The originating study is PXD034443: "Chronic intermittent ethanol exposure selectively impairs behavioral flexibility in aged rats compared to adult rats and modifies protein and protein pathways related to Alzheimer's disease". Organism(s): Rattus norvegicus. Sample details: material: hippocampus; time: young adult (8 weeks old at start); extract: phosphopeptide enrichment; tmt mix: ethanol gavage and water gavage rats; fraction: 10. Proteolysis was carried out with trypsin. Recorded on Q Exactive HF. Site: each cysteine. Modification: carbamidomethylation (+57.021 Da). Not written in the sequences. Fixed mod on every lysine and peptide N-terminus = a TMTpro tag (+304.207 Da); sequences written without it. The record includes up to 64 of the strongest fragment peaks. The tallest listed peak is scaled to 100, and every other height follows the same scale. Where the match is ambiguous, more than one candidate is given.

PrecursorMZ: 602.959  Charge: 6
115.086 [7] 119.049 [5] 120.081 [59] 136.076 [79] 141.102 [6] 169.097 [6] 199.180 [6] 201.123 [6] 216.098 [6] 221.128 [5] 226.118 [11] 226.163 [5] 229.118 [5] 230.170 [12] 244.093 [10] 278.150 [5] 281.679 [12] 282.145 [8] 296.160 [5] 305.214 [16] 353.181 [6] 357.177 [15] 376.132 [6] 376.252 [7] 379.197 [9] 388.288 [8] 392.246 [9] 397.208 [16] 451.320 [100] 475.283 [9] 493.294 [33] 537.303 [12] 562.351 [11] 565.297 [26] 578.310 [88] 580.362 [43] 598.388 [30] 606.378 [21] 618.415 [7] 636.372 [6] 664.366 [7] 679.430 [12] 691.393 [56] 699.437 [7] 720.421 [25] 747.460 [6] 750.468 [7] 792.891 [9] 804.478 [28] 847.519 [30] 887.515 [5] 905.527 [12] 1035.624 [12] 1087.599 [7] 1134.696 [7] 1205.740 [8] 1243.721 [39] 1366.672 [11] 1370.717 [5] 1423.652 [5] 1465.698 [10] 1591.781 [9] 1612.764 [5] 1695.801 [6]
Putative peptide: ASDILTNT(ph)SGSMDEGDDYLPPTTPAVEK
Confidence: 0.25
Next best: ASDILTNTSGSMDEGDDY(ph)LPPTTPAVEK, 0.20; ASDILTNTSGS(ph)MDEGDDYLPPTTPAVEK, 0.20; ASDILTNTS(ph)GSMDEGDDYLPPTTPAVEK, 0.20
Protein match: Microtubule-associated protein 2 (Map2, P15146)
Residues: 731-758
Taxon: Rattus norvegicus
Neutral mass: 3611.710 Da
Fragment assignments, assuming the first: {"y1": 451.320, "y1^2": 226.163, "y2": 580.362, "y3": 679.430, "y4": 750.468, "y5": 847.519, "y9": 1243.721, "b1": 376.252, "b3": 578.310, "b4": 691.393, "b5": 804.478, "b6": 905.527, "y2-18": 562.351, "y2-18^2": 281.679, "b6-18": 887.515, "int PA-28": 141.102, "int PA": 169.097, "int DI-28": 201.123, "int TN": 216.098, "int DI": 229.118, "int PPT-18": 278.150, "int PPT": 296.160, "int PPTT": 397.208, "int PPTTPA": 565.297, "imm. Y": 136.076, "cleaved tag": 305.214}